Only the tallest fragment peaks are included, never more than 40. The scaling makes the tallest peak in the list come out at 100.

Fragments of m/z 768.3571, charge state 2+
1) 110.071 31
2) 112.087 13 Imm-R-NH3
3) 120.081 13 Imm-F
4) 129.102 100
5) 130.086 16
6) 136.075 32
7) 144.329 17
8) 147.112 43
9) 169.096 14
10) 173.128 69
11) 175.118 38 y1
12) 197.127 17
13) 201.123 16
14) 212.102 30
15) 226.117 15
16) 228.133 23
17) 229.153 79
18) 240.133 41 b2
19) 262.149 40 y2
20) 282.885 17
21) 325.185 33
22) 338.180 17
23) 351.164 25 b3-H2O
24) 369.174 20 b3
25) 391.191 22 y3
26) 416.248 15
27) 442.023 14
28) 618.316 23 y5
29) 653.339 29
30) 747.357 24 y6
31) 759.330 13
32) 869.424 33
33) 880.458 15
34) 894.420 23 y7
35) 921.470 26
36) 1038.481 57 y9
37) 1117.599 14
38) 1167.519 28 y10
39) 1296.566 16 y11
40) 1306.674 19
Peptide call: [-17.0265]-QKEEGSFENIESR (probable)
Formula: C64H98N18O26
Calculated mass: 1534.6900 Da
Precursor error: +6.3 ppm
Intensity explained: 34%
Source protein: Uncharacterized protein (A0A671YKG0)
Residues: 142-154
Neutral mass: 1534.700 Da
Residues whose order the peaks leave open: Q1-K2, G5-S6, N9-I10

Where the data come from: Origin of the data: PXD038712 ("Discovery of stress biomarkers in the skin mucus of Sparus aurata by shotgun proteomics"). Sample source (organism): Sparus aurata. Sample details: material: skin mucus; treatment: hypoxia. Digestion was done with trypsin. The instrument in this experiment was Q Exactive.